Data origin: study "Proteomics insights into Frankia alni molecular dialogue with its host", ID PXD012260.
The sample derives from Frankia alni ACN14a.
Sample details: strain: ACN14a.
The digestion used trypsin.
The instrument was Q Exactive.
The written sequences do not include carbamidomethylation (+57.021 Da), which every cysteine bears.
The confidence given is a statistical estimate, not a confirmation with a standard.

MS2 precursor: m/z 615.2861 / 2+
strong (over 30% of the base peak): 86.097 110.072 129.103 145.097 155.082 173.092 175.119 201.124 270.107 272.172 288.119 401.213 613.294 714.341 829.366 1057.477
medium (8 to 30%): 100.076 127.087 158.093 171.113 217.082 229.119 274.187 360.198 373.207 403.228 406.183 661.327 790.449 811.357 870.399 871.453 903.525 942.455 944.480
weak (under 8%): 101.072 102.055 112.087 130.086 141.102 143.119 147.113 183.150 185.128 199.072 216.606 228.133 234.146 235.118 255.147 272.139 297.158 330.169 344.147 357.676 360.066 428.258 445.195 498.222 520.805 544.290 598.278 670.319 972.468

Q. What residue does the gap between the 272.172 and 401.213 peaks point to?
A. The interval measures 129.041 and matches glutamate (E), residue mass 129.043.

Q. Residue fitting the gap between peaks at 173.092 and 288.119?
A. The gap comes to 115.027. The residue that fits is aspartate (D), residue mass 115.027.

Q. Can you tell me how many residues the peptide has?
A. The peptide is 11 residues long.

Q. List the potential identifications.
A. ATDLDTPDEPR
Posterior probability: 99%

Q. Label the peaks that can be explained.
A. 175.119 -> y1 +R, 272.172 -> y2 +P, 401.213 -> y3 +E, 613.294 -> y5 +PD, 357.676 -> y6 2+ +T, 942.455 -> y8 +LD, 1057.477 -> y9 +D, 173.092 -> b2 +AT, 288.119 -> b3 +D, 714.341 -> b7, 829.366 -> b8 +D, 158.093 -> y1-NH3, 255.147 -> y2-NH3, 406.183 -> y7-H2O 2+, 155.082 -> b2-H2O, 270.107 -> b3-H2O, 498.222 -> b5-H2O, 811.357 -> b8-H2O, 145.097 -> a2, 199.072 -> int TD-H2O, 201.124 -> int DL-CO, 217.082 -> int TD, 229.119 -> int DL, 344.147 -> int DLD, 445.195 -> int TDLD, 86.097 -> imm(L/I), 102.055 -> imm(E), 112.087 -> imm(R-NH3)

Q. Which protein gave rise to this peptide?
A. Acetyltransferase, GnaT family (FRAAL0536, Q0RT90), residues 109 to 119.

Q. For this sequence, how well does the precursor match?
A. Taking 615.2859 as the calculated m/z, the error equals +0.4 ppm.

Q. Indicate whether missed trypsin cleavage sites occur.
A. Count: 0.

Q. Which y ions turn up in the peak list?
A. y1, y2, y3, y5, y6, y8 and y9.